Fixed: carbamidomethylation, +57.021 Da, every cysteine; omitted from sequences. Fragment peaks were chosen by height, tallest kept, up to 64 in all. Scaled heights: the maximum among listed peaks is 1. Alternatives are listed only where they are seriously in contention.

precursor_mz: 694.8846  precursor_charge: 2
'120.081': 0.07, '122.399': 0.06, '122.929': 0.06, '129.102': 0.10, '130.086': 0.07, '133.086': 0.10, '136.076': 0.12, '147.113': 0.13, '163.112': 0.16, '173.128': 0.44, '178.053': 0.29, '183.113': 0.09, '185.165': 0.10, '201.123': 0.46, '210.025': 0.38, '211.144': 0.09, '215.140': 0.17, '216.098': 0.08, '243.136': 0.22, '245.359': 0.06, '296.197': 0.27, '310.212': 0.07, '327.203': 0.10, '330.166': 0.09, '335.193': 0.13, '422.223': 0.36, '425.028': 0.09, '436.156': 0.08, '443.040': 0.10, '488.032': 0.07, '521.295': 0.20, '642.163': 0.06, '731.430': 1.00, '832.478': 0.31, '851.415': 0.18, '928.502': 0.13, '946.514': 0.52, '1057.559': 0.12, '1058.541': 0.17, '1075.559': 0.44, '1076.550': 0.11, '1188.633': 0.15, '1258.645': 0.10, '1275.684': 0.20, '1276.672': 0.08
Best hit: ISLENTPLVSSTK (confidence 99%)
Modified residues: none | Elemental formula: C60H105N15O22 | Calculated mass: 1387.7559 Da | Error: -0.9 ppm | Matched intensity: 73% | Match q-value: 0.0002 | Observed mass: 1387.755 Da | Stretches of unproven order: P7-L8, S11-T12
Explained peaks: 129.102 -> y1-H2O, 130.086 -> y1-NH3, 147.113 -> y1, 173.128 -> a2, 183.113 -> b2-H2O, 201.123 -> b2, 211.144 -> int PL, 215.140 -> int LE-CO, 216.098 -> int NT, 243.136 -> int LE, 296.197 -> b3-H2O, 310.212 -> int PLV, 330.166 -> int SLE, 335.193 -> y3, 422.223 -> y4, 521.295 -> y5, 731.430 -> y7, 832.478 -> y8, 928.502 -> y9-H2O, 946.514 -> y9, 1057.559 -> y10-H2O, 1058.541 -> y10-NH3, 1075.559 -> y10, 1188.633 -> y11, 1258.645 -> y12-NH3, 1275.684 -> y12

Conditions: Digested with trypsin. Recorded with HCD fragmentation (instrument: Q Exactive).